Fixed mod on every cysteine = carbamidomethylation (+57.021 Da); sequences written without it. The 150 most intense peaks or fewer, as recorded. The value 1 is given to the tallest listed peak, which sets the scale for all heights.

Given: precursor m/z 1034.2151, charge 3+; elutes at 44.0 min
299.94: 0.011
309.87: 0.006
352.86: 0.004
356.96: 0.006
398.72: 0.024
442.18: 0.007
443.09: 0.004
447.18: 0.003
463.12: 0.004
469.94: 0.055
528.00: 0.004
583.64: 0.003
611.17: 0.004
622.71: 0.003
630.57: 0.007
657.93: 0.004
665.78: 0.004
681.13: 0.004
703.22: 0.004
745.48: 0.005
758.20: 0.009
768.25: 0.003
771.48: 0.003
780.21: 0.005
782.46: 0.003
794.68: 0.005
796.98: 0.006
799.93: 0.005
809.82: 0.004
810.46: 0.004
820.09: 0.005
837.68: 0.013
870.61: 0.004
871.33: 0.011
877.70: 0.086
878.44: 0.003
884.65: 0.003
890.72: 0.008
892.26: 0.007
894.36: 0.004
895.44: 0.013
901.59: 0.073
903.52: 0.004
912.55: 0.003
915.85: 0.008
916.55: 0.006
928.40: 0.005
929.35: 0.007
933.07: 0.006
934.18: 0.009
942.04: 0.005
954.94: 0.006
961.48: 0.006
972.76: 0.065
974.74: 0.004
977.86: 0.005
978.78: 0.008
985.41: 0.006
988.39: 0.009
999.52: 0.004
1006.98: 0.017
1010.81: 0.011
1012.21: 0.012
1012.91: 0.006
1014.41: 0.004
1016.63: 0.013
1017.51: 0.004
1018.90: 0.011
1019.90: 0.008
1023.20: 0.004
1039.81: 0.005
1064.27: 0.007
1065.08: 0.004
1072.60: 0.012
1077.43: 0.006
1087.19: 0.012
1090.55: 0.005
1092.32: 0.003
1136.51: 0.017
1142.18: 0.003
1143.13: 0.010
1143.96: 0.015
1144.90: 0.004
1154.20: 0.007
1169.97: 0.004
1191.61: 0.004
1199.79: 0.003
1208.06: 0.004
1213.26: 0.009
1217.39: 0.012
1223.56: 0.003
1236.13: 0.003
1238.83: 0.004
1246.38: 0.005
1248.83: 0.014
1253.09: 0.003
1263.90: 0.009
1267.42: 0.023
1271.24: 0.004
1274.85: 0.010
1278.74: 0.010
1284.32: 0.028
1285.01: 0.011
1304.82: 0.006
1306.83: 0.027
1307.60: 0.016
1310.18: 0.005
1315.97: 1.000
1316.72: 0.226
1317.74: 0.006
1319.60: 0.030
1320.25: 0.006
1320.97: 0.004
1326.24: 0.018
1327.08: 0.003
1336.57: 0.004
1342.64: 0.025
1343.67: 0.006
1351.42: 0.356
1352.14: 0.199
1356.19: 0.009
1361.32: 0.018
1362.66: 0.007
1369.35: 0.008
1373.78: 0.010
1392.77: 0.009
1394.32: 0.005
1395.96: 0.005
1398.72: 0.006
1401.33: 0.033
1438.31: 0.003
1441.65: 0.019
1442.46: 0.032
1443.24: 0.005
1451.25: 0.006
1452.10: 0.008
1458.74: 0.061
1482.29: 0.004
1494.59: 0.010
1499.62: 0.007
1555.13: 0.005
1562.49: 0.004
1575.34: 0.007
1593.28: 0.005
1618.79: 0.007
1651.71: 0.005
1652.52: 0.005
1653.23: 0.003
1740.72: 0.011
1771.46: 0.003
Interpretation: LADVAPTM[Oxidation]LDLLNVEKPAEM[Oxidation]TGESLIVKA
Assignment confidence: probable
Modified residues: oxidation on M8 and oxidation on M20
Theoretical neutral mass: 3099.6083 Da
Intensity explained: 52%
Bonds covered: 6 of 28
Organism: Trichococcus patagoniensis
Residues the ladder does not order: L1-A2, T7-V27, K28-A29
Identified fragments: 1315.97 is y24 2+, 1351.42 is y25 2+, 877.70 is y24 3+, 901.59 is y25 3+, 1458.74 is y27 2+, 1401.33 is y26 2+, 1442.46 is b27 2+, 1342.64 is y25-H2O 2+, 1267.42 is y23 2+

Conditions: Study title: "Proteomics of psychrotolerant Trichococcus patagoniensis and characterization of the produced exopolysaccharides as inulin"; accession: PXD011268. Sampled organism(s): Trichococcus patagoniensis. Protein digestion was performed with trypsin. Data were collected with CID fragmentation on LTQ Orbitrap. Expect fragment mass errors of up to 0.5 m/z.